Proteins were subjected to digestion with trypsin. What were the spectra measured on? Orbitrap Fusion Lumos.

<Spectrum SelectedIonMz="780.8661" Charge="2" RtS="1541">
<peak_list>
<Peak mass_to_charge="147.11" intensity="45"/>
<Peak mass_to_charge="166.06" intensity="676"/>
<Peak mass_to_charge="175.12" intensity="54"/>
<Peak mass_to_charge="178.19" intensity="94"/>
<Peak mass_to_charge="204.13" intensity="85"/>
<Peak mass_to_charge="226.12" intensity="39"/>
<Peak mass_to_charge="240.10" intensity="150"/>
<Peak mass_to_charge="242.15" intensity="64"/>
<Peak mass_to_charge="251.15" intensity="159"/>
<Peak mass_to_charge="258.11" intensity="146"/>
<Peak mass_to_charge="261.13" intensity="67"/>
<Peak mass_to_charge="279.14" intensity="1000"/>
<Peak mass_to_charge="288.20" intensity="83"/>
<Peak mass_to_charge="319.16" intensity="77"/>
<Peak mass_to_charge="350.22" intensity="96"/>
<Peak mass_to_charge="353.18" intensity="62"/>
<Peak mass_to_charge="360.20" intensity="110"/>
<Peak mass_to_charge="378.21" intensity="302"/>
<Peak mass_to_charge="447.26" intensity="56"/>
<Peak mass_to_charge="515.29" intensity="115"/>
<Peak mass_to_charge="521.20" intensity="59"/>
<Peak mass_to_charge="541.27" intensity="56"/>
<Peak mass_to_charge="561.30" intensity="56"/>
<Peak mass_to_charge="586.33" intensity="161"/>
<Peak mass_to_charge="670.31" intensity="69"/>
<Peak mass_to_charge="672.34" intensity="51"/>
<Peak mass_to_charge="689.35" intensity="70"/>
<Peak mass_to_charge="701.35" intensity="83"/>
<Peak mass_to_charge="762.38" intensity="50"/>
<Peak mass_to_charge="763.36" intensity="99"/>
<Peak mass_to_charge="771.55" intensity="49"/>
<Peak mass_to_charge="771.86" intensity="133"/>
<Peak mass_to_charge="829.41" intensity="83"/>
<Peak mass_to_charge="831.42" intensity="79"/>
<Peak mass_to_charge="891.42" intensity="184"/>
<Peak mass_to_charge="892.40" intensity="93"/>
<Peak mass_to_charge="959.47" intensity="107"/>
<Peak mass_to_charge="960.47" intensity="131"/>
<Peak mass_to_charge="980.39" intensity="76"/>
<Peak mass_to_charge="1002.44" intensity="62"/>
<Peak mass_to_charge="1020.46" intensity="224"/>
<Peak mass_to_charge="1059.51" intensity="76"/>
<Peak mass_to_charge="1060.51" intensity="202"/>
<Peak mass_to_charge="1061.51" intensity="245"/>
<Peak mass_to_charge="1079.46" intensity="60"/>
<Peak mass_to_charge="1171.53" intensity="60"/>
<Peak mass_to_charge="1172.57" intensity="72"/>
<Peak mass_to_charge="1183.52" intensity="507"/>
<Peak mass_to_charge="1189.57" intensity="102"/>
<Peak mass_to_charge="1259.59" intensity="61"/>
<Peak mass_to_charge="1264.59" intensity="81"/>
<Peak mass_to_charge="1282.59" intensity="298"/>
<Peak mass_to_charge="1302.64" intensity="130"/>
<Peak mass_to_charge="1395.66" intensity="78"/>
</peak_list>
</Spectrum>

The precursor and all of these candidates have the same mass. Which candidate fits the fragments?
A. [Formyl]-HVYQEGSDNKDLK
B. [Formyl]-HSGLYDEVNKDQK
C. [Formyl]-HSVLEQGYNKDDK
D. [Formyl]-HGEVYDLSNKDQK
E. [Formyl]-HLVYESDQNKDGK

E fits best. b and y ion matches: 3 for A, 4 for B, 3 for C, 4 for D and 16 for E.

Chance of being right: 0.90
Explained peaks: 279.14 b(2), 166.06 b(1), 1183.52 y(10), 378.21 b(3), 1282.59 y(11), 1020.46 y(9), 891.42 y(8), 251.15 a(2), 771.86 parent-H2O++, 360.20 b(3)-H2O, 350.22 a(3), 204.13 y(2), 1395.66 y(12), 319.16 y(3), 689.35 y(6), 670.31 b(5), 261.13 b(2)-H2O, 1002.44 y(9)-H2O, 541.27 b(4), 561.30 y(5), 447.26 y(4), 672.34 y(6)-NH3, 147.11 y(1)